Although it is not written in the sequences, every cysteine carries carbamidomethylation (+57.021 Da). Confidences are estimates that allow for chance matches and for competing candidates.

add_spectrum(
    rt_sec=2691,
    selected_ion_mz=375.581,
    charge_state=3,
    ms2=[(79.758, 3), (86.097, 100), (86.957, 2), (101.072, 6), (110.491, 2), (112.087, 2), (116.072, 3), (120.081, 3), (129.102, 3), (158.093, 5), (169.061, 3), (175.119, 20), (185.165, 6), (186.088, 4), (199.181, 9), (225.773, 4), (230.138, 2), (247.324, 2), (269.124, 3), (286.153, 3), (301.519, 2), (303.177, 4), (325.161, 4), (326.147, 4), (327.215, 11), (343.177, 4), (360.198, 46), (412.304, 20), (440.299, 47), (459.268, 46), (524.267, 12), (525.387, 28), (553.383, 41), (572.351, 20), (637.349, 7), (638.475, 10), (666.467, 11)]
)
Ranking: {"RGLLILVGQR": 0.99}
Matched intensity: 86%
Organism: Streptomyces peucetius
Neutral mass: 1123.721 Da
Residues whose order the peaks leave open: R1-L3
Assigned peaks: {"imm(L/I)": 86.097, "imm(Q)": 101.072, "imm(R-NH3)": 112.087, "y1-NH3": 158.093, "y1": 175.119, "internal GQ": 186.088, "y4++": 230.138, "y2-NH3": 286.153, "y2": 303.177, "b3": 327.215, "y3-NH3": 343.177, "y3": 360.198, "a4": 412.304, "b4": 440.299, "y4": 459.268, "a5": 525.387, "b5": 553.383, "y5": 572.351, "a6": 638.475, "b6": 666.467}

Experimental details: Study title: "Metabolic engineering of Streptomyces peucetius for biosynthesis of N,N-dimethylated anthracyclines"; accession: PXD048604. Sample from Streptomyces peucetius subsp. caesius. Protein digestion was performed with trypsin. Acquisition details: instrument Q Exactive HF, fragmentation HCD.